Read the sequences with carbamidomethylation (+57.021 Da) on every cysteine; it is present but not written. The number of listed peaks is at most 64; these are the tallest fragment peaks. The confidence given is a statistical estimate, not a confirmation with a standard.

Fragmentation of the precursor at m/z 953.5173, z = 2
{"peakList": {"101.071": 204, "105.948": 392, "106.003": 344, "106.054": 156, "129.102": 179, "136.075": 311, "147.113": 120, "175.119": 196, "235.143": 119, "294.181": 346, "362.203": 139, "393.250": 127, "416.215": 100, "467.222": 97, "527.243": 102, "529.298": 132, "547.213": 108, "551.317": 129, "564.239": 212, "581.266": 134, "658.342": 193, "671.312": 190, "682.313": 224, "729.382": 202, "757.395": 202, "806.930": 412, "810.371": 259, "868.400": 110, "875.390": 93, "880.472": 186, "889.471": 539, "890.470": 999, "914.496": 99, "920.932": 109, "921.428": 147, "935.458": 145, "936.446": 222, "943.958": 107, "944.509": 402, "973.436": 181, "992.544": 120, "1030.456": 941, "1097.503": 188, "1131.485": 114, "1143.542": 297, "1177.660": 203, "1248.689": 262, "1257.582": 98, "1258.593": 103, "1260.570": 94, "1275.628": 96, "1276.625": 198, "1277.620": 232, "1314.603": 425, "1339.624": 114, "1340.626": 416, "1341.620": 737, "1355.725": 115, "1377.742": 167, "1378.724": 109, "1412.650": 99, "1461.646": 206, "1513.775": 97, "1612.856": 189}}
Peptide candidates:
1. KGETLEAGKQEALSAVFK: 99%
Formula: C84H140N22O28
Theoretical neutral mass: 1905.0207 Da
Mass error: -0.4 ppm
Share of listed intensity explained: 33%
Order not shown by the fragments: G2-T4, G8-K9, Q10-L13, S14-A15
Fragment annotation: 889.471 -> y_17++, 806.930 -> b_16++, 944.509 -> parent-H2O++, 294.181 -> y_2, 1248.689 -> y_12, 101.071 -> immonium Q, 1177.660 -> y_11, 729.382 -> b_7, 757.395 -> b_15++, 658.342 -> b_6, 1612.856 -> b_16, 880.472 -> b_17++, 129.102 -> y_1-H2O, 1377.742 -> y_13, 529.298 -> b_5, 551.317 -> y_5, 393.250 -> y_3, 147.113 -> y_1, 992.544 -> y_9, 1355.725 -> b_13, 416.215 -> b_4, 914.496 -> b_9, 1513.775 -> b_15
Probably mixed in: YSQNAPLNM(+15.99)YDEVNTK/2 at m/z 951.93, with 362.203 -> y_3, 564.239 -> b_5, 868.400 -> y_7, 1339.624 -> y_11

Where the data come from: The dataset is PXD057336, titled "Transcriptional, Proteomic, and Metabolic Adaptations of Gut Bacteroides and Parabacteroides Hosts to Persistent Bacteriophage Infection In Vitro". Digestion protease: trypsin. How were the spectra acquired? On Orbitrap Exploris 480, using HCD.